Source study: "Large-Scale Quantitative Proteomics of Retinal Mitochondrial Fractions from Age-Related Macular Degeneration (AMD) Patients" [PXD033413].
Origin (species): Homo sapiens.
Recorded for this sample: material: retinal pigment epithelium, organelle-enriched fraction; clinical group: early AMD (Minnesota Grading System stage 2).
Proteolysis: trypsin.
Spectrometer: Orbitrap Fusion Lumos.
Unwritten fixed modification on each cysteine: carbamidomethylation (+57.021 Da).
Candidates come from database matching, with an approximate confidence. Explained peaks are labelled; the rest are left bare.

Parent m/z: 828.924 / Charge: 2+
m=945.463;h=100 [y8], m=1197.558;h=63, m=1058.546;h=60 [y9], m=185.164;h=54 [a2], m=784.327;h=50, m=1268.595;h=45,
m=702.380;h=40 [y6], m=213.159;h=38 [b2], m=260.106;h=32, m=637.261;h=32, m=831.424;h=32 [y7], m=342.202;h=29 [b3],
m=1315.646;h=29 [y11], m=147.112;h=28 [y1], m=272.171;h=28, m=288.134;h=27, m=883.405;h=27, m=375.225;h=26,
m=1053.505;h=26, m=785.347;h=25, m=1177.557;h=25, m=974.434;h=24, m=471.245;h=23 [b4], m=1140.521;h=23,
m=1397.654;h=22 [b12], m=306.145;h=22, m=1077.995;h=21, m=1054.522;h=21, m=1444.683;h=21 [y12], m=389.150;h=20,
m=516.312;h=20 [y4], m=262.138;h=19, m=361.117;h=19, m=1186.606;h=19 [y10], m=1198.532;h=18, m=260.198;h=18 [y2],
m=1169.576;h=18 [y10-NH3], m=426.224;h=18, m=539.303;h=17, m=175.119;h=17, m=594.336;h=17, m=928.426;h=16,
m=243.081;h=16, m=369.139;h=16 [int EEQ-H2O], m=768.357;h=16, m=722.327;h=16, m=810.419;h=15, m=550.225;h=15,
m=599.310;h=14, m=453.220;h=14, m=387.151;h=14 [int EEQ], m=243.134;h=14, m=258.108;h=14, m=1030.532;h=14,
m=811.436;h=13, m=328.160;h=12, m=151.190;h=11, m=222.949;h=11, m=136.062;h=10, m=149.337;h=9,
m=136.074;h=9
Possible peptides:
  VLEEQINEGEQQLK (firm)
Modified residues: none
Molecular formula: C70H117N19O27
Monoisotopic mass: 1655.8366 Da
Bonds covered: 10 of 13
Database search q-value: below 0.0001
From protein: Sorting nexin-4 (SNX4, O95219)
Species: Homo sapiens
Order not shown by the fragments: V1-L2, G9-E10
Probable second peptide in the scan: VCEAGSGLVFSCQDK (2+, m/z 828.87): b2 260.11, y2 262.14, b3 389.15, y4 550.23, y5 637.26, y6 784.33, y9 1053.51, y11 1197.56, y12 1268.60